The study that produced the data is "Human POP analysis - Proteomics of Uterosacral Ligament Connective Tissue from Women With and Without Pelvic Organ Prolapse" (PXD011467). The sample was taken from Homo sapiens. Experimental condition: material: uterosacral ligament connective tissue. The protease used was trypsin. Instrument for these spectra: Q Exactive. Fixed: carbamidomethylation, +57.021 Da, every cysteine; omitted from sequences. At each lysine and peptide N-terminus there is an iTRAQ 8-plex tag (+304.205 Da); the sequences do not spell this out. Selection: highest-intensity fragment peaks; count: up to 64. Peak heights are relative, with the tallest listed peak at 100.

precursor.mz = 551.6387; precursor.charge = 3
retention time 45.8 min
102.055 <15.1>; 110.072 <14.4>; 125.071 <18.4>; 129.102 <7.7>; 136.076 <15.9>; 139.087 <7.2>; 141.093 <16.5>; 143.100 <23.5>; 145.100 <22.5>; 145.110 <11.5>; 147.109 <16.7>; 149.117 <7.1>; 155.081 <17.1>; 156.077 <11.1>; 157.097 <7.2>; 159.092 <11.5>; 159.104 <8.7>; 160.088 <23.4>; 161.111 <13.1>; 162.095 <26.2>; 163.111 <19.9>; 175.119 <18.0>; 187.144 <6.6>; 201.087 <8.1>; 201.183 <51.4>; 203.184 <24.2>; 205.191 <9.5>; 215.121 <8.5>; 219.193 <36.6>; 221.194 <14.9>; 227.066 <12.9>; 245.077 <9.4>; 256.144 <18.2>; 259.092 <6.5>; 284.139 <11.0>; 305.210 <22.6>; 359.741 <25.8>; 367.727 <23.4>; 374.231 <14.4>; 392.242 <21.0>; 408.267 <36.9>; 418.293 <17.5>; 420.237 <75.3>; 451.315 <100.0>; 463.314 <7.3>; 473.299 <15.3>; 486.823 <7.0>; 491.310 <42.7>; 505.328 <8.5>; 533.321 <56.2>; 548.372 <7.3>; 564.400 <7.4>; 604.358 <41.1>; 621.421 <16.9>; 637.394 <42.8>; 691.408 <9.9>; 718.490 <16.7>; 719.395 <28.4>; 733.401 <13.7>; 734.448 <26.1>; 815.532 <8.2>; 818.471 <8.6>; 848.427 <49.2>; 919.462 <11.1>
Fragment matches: 102.055 imm. E; 159.092 imm. W; 305.210 intact tag; 367.727 y3²⁺; 392.242 a1; 420.237 b1; 451.315 y1; 505.328 a2; 533.321 b2; 604.358 b3; 637.394 y2; 733.401 b4; 734.448 y3; 848.427 b5; 919.462 b6
Peptide call: DLAEDAPWK, very high, 99%
Monoisotopic mass: 1651.9031 Da
Precursor mass error: -5.3 ppm
Explained intensity: 39%
Cleavages seen: 8 of 8